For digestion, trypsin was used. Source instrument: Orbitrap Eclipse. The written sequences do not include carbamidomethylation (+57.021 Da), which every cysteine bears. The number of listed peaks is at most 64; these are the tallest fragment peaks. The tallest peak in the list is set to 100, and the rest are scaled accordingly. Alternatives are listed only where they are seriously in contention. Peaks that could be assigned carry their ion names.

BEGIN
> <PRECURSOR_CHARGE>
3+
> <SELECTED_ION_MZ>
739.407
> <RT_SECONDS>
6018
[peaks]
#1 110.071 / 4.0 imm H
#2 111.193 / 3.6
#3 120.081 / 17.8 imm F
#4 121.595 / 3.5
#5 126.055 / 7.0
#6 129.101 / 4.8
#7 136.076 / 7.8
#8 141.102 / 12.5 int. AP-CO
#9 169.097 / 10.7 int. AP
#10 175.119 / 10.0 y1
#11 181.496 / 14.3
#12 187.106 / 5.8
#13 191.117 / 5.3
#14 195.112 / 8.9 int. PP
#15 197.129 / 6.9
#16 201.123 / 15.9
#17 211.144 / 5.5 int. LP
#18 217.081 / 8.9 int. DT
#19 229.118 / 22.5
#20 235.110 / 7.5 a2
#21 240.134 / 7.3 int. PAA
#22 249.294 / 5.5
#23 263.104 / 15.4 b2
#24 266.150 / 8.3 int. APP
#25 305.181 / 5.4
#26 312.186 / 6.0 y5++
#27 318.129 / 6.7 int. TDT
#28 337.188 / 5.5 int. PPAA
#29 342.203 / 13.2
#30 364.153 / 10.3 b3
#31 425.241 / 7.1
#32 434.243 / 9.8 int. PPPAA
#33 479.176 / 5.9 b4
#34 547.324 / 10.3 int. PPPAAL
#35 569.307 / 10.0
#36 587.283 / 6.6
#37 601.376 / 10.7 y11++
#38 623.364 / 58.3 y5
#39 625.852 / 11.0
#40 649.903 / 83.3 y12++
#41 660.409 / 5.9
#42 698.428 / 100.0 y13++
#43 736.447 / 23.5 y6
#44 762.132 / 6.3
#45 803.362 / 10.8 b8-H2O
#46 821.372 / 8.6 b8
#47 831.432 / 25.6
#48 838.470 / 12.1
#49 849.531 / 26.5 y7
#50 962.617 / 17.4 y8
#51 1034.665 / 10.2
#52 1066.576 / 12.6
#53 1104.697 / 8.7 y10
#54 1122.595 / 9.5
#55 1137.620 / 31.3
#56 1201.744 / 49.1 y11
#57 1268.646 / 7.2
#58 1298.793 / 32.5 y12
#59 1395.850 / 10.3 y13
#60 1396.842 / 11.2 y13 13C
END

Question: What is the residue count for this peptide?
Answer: 21 amino acid residues.

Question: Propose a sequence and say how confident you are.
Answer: FDTDTGLAPPPAALLLPHLTR [secure]

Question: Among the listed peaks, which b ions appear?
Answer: b2, b3, b4 and b8.

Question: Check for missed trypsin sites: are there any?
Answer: Zero.

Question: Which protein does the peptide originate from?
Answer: C2H2-type domain-containing protein (TGME49_261960, S8F4J6), residues 856 to 876.